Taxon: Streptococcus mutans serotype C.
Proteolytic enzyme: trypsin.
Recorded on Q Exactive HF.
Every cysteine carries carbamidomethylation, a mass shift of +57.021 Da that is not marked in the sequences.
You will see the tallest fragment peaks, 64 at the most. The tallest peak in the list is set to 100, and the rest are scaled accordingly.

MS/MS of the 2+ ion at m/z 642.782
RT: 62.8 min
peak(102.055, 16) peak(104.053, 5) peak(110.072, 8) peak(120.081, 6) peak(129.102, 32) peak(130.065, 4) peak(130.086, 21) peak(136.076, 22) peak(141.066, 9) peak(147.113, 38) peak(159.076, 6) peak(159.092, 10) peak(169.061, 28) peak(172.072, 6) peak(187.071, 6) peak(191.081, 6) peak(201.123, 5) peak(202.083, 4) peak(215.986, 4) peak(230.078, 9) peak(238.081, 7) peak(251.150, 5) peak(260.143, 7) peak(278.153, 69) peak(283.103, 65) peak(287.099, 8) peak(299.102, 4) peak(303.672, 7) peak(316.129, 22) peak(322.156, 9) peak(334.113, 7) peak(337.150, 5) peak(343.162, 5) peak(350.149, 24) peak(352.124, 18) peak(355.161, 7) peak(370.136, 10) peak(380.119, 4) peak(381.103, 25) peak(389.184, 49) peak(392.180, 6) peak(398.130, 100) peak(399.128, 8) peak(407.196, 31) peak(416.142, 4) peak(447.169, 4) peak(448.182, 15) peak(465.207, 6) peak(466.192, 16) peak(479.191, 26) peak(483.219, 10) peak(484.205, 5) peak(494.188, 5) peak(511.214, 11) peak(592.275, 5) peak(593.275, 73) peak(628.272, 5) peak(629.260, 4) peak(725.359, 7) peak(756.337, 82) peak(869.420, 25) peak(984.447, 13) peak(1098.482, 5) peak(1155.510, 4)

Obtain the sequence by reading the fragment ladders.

The precursor, m/z 642.782 with charge state 2+, has neutral mass 1283.549 Da.

The y-ion series, read from the C-terminus, with a start of 19.018 (water plus a proton):
y1 147.113: +128.095 = K
y2 278.153: +131.040 = M
y3 407.196: +129.043 = E
y4 593.275: +186.079 = W
y5 756.337: +163.062 = Y
y6 869.420: +113.083 = L/I
y7 984.447: +115.027 = D
y8 1098.482: +114.035 = N
y9 1155.510: +57.028 = G
Delta (MH+ - last y): 129.05 = E

Stepping through the b ions from the N-terminus, beginning from a proton (1.007):
b? 187.071: +186.064 = maybe W, or A + D, or E + G; order not shown
b? 416.142: +229.071 = maybe D + N; order not shown

EGNDLYWEMK is the matched peptide, and its calculated mass is 1283.549 Da. Note that the steps do not separate L from I.

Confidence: 0.99
Labelled peaks: [(102.06, "a1"), (104.05, "imm(M)"), (129.10, "y1-H2O"), (130.09, "y1-NH3"), (136.08, "imm(Y)"), (147.11, "y1"), (159.08, "a2"), (159.09, "imm(W)"), (169.06, "b2-H2O"), (172.07, "int GN"), (187.07, "b2"), (202.08, "int ND-CO"), (230.08, "int ND"), (260.14, "y2-H2O"), (278.15, "y2"), (283.10, "b3-H2O"), (287.10, "int GND"), (316.13, "int WE"), (322.16, "int YW-CO"), (343.16, "int NDL"), (350.15, "int YW"), (389.18, "y3-H2O"), (392.18, "int DLY"), (398.13, "b4-H2O"), (407.20, "y3"), (416.14, "b4"), (447.17, "int WEM"), (479.19, "int YWE"), (511.21, "b5-H2O"), (592.28, "int LYWE"), (593.28, "y4"), (756.34, "y5"), (869.42, "y6"), (984.45, "y7"), (1098.48, "y8"), (1155.51, "y9")]